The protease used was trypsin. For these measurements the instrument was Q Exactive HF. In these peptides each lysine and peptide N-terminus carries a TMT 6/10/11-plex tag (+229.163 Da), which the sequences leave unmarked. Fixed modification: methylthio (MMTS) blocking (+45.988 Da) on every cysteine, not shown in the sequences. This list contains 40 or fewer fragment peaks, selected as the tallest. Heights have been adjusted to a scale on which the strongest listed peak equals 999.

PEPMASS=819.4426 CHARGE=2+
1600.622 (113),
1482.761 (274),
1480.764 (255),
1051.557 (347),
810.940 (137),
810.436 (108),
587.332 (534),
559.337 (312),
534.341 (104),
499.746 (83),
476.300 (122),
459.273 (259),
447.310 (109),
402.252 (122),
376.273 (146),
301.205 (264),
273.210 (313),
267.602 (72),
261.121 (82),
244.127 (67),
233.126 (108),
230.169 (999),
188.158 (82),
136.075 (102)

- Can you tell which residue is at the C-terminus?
  Lysine (K)

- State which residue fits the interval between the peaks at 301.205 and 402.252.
  Taking the difference yields 101.047, in agreement with threonine (T), residue mass 101.048.

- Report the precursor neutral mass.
  Applying (m/z − 1.00728) × 2 yields 1636.871 Da.

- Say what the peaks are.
  136.075 (imm. Y), 230.169 (whole tag), 233.126 (PY-CO internal), 261.121 (PY internal), 273.210 (a1), 301.205 (b1), 376.273 (y1), 402.252 (b2), 447.310 (y2), 459.273 (b3), 534.341 (y3), 559.337 (a4), 587.332 (b4), 810.436 (precursor-H2O^2+), 810.940 (precursor-H2O^2+ isotope), 1051.557 (y7)

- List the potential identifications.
  ATGQPYEQSAK (confidence 99%)

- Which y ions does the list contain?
  y1, y2, y3 and y7.

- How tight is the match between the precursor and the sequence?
  Using the theoretical m/z of 819.4486, one obtains an error of -7.3 ppm.